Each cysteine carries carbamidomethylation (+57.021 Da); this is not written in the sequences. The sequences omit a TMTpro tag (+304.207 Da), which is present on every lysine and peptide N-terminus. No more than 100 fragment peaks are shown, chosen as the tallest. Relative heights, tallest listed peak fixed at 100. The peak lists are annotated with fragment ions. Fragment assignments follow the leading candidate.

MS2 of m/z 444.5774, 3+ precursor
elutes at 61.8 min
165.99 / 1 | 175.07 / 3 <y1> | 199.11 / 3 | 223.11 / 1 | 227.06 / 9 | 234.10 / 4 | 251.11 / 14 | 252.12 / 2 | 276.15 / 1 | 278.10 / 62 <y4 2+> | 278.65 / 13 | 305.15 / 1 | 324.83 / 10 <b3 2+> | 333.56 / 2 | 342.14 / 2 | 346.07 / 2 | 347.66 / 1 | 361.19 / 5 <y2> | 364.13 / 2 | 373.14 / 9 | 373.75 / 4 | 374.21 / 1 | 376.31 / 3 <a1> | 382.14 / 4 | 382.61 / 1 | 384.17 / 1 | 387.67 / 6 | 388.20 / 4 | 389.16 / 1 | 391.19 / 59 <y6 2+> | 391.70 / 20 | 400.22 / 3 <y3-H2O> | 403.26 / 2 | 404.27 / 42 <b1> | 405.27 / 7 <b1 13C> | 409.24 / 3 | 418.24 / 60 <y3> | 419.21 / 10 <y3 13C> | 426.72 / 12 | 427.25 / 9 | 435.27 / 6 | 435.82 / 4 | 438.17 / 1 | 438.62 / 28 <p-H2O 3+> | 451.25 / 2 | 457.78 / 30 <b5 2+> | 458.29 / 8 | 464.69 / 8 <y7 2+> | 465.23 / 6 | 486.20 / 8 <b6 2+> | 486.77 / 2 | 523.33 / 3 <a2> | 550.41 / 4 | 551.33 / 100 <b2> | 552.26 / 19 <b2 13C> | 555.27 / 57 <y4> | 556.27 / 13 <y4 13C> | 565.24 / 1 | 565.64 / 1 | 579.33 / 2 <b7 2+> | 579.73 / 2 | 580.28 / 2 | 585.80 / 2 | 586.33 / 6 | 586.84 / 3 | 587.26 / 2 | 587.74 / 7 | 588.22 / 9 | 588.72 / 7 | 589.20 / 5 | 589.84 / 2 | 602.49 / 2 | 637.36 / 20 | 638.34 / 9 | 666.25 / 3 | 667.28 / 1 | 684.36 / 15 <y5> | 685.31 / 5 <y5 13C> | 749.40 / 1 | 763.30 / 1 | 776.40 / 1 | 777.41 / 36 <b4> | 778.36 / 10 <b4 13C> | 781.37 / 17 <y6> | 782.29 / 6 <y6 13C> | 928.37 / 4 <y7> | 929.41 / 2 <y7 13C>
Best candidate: VFPEHGWR
Match confidence: 0.99
Next best: n/a
Modifications: only the fixed ones; Formula: C57[13C]7H91N15[15N]2O14; Share of listed intensity explained: 71%; Cleavages seen: 7 of 7; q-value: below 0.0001; Observed mass: 1330.710 Da; Order taken from the database: none

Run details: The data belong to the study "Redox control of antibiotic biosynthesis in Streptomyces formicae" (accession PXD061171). Sample from Streptomyces formicae. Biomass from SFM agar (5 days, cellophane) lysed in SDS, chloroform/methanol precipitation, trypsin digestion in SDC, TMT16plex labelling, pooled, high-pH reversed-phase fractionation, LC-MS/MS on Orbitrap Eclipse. Sample conditions: material: whole-cell biomass; medium: SFM agar; time: 5 days growth. Digest: trypsin. Instrument used: Orbitrap Eclipse. Fragmentation used: CID. Fragment tolerance: 0.5 m/z.